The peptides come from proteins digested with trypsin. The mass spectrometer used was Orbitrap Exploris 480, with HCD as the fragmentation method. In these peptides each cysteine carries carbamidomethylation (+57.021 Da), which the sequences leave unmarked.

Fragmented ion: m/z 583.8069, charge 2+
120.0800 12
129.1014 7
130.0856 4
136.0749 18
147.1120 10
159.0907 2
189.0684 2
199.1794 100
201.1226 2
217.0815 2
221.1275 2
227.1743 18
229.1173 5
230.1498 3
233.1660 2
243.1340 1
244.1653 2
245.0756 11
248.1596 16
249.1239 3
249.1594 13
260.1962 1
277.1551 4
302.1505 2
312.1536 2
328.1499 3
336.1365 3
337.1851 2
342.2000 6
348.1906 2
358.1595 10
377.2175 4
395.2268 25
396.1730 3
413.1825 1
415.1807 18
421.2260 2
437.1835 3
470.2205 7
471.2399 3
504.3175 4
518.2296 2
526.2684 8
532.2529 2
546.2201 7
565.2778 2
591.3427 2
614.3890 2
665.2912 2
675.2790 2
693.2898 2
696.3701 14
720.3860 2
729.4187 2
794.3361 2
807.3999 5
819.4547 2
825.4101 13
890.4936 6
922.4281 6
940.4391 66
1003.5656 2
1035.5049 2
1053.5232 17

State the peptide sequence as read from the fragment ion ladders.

With a charge of 2+, the precursor at m/z 583.8069 amounts to 1165.599 Da as a neutral molecule.

y-ion series, C-terminus onward, starting at 19.018 (water plus a proton):
y1 147.1120: +128.0942 = K
y2 248.1596: +101.0476 = T
y3 395.2268: +147.0672 = F
y4 526.2684: +131.0416 = M
y6 696.3701: +170.1017 = a gap that could be A + V, or G + L/I
y7 825.4101: +129.0400 = E
y8 940.4391: +115.0290 = D
y9 1053.5232: +113.0841 = L/I
Beyond the last y ion, up to the whole peptide (MH+): 113.08 = L/I

The b series goes from the N-terminus, and its starting value is a proton (1.007):
b2 227.1743: +226.1670 = a mass that would fit L/I + L/I
b3 342.2000: +115.0257 = D
b4 471.2399: +129.0399 = E

So far the sequence reads LLDE<170.1017>MFTK, with masses in place of the unread parts. I and L are not distinguished.

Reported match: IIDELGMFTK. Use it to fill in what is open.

LG weighs 170.106, for the gap of 170.1017.
The peptide's calculated mass is 1165.605 Da.

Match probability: 99%
Identified fragments: 199.1794 -> a2, 940.4391 -> y8, 395.2268 -> y3, 415.1807 -> DELG internal, 227.1743 -> b2, 1053.5232 -> y9, 248.1596 -> y2, 696.3701 -> y6, 825.4101 -> y7, 120.0800 -> imm F, 245.0756 -> DE internal, 147.1120 -> y1, 358.1595 -> IDE internal, 526.2684 -> y4, 129.1014 -> y1-18, 342.2000 -> b3, 922.4281 -> y8-18, 807.3999 -> y7-18, 229.1173 -> ID internal, 377.2175 -> y3-18, 130.0856 -> y1-17, 230.1498 -> y2-18, 336.1365 -> GMF internal, 471.2399 -> b4, 437.1835 -> GMFT internal, 249.1239 -> FT internal, 201.1226 -> ID-28 internal, 302.1505 -> LGM internal, 1035.5049 -> y9-18, 217.0815 -> DE-28 internal, 565.2778 -> y5-18, 189.0684 -> GM internal, 221.1275 -> FT-28 internal, 243.1340 -> EL internal